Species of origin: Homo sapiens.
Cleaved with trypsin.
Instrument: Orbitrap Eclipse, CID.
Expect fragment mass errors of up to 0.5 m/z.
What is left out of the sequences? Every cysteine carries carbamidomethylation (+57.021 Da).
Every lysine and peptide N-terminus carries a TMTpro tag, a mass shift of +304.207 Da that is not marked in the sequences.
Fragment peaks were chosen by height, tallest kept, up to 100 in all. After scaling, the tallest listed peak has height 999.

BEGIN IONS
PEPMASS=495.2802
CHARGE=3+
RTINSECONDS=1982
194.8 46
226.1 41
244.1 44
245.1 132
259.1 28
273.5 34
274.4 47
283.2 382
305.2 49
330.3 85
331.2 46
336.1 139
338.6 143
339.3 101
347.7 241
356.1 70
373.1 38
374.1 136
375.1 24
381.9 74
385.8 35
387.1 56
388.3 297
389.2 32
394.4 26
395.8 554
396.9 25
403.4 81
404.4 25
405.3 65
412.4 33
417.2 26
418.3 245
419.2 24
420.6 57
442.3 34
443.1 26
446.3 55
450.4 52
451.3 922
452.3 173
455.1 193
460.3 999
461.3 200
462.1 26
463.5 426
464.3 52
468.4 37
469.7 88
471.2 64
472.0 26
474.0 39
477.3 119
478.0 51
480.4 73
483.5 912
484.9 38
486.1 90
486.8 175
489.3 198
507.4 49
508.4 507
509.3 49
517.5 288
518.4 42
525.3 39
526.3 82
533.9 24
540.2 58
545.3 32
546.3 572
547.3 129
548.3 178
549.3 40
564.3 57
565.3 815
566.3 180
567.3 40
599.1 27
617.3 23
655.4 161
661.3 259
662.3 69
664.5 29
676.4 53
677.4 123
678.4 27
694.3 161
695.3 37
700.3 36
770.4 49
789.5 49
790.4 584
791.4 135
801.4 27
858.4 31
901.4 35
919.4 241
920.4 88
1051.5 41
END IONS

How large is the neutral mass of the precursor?
1482.819 Da, i.e. (m/z − 1.00728) × 3.

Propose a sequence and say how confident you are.
IQDEENK 99%

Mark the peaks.
  460.3 b5^2
  451.3 y1
  565.3 y2
  790.4 b4
  546.3 b2
  395.8 b4^2
  508.4 b6-H2O^2
  283.2 y2^2
  517.5 b6^2
  661.3 b3
  418.3 b1
  919.4 b5
  347.7 y3^2
  489.3 precursor-H2O^3
  566.3 y2 isotope
  548.3 y2-NH3
  452.3 y1 isotope
  694.3 y3
  791.4 b4 isotope
  677.4 y3-NH3
  469.7 y5^2
  920.4 b5 isotope
  403.4 y4-H2O^2
  662.3 b3 isotope
  676.4 y3-H2O
  549.3 y2-NH3 isotope
  695.3 y3 isotope
  901.4 b5-H2O
  678.4 y3-NH3 isotope
  419.2 b1 isotope
  533.9 y6^2

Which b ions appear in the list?
b1, b2, b3, b4, b5 and b6.